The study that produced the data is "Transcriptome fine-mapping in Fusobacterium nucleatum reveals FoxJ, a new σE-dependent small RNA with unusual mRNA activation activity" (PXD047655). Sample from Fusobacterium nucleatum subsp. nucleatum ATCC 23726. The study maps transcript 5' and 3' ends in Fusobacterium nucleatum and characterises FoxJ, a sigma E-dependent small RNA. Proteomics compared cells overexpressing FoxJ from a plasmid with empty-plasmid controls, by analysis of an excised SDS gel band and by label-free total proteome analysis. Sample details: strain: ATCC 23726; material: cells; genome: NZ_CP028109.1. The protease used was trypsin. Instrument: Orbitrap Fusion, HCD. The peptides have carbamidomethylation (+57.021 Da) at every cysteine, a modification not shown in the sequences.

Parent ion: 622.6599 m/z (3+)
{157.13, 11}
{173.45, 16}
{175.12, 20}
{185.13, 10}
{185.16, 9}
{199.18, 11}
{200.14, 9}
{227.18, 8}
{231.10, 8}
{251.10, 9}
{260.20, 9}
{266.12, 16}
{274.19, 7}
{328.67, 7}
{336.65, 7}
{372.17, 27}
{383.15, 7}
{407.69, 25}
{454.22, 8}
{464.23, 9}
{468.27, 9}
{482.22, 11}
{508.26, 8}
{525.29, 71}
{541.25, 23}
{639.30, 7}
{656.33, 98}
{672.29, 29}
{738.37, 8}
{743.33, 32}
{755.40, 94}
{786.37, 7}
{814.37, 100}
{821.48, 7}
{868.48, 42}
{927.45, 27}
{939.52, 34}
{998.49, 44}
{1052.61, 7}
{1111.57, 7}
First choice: HQFQMAALAIVMGGHVR, probability 99%
Modifications: none | Elemental formula: C82H132N26O20S2 | Error: +1.4 ppm | Bond coverage: 13 of 16 | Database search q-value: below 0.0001 | Source protein: 3-keto-5-aminohexanoate cleavage enzyme (kce, Q8RHX2) | Location: 206-222
Assignments: y1 +R (175.12); y2 +V (274.19); y4 +GH (468.27); y5 +G (525.29); y6 +M (656.33); y6^2 (328.67); y7 +V (755.40); y8 +I (868.48); y9 +A (939.52); y10 +L (1052.61); b2 +HQ (266.12); b4 +FQ (541.25); b5 +M (672.29); b5^2 (336.65); b6 +A (743.33); b6^2 (372.17); b7 +A (814.37); b7^2 (407.69); b8 +L (927.45); b8^2 (464.23); b9 +A (998.49); b10 +I (1111.57); y5-NH3 (508.26); y6-NH3 (639.30); y7-NH3 (738.37); a7 (786.37); int AL-CO (157.13); int AL (185.13); int MGGH (383.15)